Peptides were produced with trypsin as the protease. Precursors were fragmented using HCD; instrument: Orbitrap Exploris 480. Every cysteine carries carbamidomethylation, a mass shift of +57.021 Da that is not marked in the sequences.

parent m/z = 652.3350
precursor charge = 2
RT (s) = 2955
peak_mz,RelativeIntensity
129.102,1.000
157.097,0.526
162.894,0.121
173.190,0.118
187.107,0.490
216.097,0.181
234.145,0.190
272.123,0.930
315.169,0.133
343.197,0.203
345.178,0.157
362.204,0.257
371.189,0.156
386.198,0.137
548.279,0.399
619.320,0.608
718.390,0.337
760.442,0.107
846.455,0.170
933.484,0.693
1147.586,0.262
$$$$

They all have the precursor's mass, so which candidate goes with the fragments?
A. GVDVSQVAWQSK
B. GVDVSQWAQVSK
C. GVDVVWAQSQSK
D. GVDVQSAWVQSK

Candidate A. Matched b and y ions per candidate: 11 for A, 8 for B, 7 for C and 8 for D.

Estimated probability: 0.99
Identified fragments: {"a2": 129.10, "b2": 157.10, "internal VS": 187.11, "internal SQ": 216.10, "y2": 234.15, "b3": 272.12, "internal VSQ": 315.17, "a4": 343.20, "y3-NH3": 345.18, "y3": 362.20, "b4": 371.19, "y4": 548.28, "y5": 619.32, "y6": 718.39, "y7": 846.46, "y8": 933.48, "y10": 1147.59}